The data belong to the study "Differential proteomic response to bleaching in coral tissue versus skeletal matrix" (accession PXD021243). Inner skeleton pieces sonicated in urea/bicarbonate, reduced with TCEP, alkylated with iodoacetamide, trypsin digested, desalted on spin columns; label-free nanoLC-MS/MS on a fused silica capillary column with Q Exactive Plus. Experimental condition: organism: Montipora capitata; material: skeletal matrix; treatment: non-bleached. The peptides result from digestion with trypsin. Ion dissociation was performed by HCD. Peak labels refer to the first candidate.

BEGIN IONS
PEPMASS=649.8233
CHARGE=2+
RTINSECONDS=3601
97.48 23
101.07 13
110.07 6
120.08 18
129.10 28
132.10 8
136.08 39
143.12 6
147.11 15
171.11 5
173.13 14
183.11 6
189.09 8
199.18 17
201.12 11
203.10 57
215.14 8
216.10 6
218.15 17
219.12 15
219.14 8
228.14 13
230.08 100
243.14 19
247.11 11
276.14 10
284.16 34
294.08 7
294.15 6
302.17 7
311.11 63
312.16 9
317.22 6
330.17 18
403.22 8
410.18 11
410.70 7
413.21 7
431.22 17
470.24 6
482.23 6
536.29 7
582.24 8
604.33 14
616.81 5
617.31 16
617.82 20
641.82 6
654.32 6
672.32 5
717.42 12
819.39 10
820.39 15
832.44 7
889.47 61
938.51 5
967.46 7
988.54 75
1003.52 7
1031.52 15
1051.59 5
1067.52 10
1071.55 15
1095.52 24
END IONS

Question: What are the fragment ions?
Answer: 147.11 (y1 +K), 218.15 (y2 +A), 317.22 (y3 +V), 604.33 (y6 +SEA), 717.42 (y7 +I), 832.44 (y8 +D), 889.47 (y9 +G), 988.54 (y10 +V), 311.11 (b2 +YM[Oxidation]), 410.18 (b3 +V), 129.10 (y1-H2O), 201.12 (y2-NH3), 247.11 (b2-CH4SO), 617.82 (parent-CH4SO++), 312.16 (internal ISE-H2O), 330.17 (internal ISE), 136.08 (imm(Y))

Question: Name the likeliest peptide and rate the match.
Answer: YM[Oxidation]VGDISEAVAK, confident

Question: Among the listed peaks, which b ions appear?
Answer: b2 and b3.